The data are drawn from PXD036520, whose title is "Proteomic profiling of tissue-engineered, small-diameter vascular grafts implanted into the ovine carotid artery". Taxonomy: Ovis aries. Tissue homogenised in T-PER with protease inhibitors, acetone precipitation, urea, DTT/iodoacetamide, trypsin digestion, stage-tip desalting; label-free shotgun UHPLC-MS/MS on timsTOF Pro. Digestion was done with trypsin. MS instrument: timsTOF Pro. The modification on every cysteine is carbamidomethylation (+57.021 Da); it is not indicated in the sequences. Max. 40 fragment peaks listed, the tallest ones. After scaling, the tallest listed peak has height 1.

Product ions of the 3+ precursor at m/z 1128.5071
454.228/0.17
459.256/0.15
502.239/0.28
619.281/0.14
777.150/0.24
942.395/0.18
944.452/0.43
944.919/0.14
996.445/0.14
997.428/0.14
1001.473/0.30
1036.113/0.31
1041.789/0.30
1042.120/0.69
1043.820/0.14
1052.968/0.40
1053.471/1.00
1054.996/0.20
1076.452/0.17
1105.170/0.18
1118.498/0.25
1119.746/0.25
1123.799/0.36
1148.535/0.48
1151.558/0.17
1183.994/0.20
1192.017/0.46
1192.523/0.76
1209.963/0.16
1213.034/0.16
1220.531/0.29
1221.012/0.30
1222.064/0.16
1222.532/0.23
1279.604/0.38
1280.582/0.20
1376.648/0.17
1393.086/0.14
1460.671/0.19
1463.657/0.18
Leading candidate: LFPAGLDQTDMHGDSEYNIMFGPDICGPGTK
Conf.: high
Modifications: only the fixed ones; Calculated monoisotopic mass: 3382.4944 Da; Explained intensity: 52%; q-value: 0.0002; Residues whose order the peaks leave open: L1-F2, P3-L6, D7-T9, D10-N18, P23-I25, G27-K31
Fragment ions: 454.23 [internal PAGLD], 459.26 [y5], 619.28 [y6], 944.45 [y9], 996.45 [b18^2], 1001.47 [y10], 1041.79 [y29^3], 1042.12 [y29^3 13C], 1052.97 [b19^2], 1118.50 [b20^2], 1148.54 [y11], 1192.02 [b21^2], 1192.52 [b21^2 13C], 1220.53 [b22^2], 1221.01 [y22^2], 1279.60 [y12], 1393.09 [y25^2]